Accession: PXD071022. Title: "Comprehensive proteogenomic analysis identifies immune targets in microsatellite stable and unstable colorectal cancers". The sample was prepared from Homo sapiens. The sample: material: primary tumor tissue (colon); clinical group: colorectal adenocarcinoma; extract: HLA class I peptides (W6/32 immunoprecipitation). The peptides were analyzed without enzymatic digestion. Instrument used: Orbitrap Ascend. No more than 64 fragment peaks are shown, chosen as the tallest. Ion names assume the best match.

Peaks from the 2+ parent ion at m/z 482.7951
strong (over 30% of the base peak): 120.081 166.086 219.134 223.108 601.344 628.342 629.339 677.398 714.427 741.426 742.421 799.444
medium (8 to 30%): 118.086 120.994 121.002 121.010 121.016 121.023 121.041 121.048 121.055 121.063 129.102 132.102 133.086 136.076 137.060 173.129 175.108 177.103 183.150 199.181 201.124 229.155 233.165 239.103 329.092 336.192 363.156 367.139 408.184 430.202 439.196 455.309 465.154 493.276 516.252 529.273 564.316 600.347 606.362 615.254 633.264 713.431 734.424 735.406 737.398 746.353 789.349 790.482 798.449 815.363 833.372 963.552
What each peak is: 118.086 (y1 +V); 175.108 (y2 +G); 493.276 (b4); 606.362 (b5 +I); 677.398 (b6 +A); 790.482 (b7 +L); 199.181 (a2)
Candidates, best first:
  ILHEIALGV, probability 90%
Modified residues: none
Elemental formula: C45H77N11O12
Calculated monoisotopic mass: 963.5753 Da
Precursor error: +0.3 ppm
Protein match: Receptor-interacting serine/threonine-protein kinase 2 (RIPK2, O43353)